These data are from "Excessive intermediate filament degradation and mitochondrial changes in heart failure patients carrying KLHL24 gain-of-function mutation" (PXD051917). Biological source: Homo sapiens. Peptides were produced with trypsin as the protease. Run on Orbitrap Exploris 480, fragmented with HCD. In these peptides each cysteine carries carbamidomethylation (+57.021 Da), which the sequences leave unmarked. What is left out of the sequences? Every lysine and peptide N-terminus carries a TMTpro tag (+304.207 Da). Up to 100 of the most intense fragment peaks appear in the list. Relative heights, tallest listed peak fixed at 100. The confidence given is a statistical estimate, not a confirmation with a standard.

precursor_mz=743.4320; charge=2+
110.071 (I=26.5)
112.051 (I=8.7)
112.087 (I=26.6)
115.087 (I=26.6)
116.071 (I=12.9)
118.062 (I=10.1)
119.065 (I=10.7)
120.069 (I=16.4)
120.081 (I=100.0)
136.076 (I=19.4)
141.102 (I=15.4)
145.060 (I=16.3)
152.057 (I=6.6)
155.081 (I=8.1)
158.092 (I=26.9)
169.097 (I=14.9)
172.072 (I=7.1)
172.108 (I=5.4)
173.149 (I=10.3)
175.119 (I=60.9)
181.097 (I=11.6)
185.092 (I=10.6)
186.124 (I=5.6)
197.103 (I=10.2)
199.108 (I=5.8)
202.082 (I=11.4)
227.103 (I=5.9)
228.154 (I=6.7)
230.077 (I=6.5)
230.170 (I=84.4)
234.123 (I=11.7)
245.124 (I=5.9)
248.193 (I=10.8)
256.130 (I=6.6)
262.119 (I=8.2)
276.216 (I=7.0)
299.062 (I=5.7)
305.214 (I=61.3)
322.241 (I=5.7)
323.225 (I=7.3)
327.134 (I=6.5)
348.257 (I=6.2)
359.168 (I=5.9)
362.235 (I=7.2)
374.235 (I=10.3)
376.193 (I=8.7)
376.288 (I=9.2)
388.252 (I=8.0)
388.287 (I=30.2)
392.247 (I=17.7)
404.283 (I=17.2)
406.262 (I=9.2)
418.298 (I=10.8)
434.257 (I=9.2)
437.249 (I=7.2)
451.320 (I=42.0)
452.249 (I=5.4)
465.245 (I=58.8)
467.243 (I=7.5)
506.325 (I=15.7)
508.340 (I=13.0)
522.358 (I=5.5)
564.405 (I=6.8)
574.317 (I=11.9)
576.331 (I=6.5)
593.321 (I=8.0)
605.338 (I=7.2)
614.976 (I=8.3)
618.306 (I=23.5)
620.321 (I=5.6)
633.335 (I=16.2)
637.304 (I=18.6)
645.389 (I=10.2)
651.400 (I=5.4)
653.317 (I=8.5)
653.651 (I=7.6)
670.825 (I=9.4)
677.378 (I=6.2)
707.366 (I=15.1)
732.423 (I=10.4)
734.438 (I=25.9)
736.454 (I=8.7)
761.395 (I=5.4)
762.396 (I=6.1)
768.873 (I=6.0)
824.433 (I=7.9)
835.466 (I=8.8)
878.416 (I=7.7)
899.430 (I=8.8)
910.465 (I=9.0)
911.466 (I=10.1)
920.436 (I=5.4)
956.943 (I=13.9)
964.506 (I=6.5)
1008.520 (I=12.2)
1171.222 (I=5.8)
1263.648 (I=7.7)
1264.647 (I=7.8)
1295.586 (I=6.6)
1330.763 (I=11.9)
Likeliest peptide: SLCAVEAK (fairly confident, 90%)
Mods: only the fixed ones | Molecular formula: C52[13C]14H114N12[15N]4O19S | Calculated monoisotopic mass: 1484.8518 Da | Mass error: -1.6 ppm | Intensity explained: 11% | Cleavages seen: 4 of 7 | Taxon: Homo sapiens
Annotation: 305.214 = whole tag, 392.247 = b1+, 451.320 = y1+, 522.358 = y2+, 651.400 = y3+, 835.466 = b5+, 964.506 = b6+